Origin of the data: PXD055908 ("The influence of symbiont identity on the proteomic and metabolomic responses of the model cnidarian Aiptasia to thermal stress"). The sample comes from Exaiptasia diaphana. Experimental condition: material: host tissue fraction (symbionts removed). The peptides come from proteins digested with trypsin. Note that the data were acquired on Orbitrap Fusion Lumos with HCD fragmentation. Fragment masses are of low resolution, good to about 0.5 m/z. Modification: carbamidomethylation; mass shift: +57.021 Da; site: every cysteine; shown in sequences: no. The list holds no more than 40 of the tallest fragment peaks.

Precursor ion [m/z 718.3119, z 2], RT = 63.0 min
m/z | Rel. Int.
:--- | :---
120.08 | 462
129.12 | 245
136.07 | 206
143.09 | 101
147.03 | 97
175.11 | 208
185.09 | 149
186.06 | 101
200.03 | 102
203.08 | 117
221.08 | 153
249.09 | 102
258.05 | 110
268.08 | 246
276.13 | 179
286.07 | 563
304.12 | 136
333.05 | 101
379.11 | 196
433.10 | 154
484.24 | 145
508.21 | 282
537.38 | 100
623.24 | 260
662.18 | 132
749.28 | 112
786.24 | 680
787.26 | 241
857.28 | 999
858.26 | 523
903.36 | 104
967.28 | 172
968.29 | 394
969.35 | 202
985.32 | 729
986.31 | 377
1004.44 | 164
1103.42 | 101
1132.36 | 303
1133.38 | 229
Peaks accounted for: 120.08 [imm(F)], 136.07 [imm(Y)], 175.11 [y1], 185.09 [b2-H2O], 203.08 [b2], 276.13 [a3], 286.07 [b3-H2O], 304.12 [b3], 379.11 [y3], 433.10 [b4-H2O], 484.24 [y8-H2O 2+], 508.21 [y4], 623.24 [y5], 786.24 [y6], 787.26 [y6 isotope], 857.28 [y7], 858.26 [y7 isotope], 967.28 [y8-H2O], 968.29 [y8-NH3], 969.35 [y8-NH3 isotope], 985.32 [y8], 986.31 [y8 isotope], 1132.36 [y9], 1133.38 [y9 isotope]
Candidate: DSTFQAYDEFGR
Estimated confidence: 0.99
Modifications: none
Chemical formula: C63H86N16O23
Precursor mass error: +2.8 ppm
Backbone bonds with an ion: 9 of 11
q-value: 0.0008
Observed mass: 1434.609 Da
Stretches of unproven order: D1-S2, F10-G11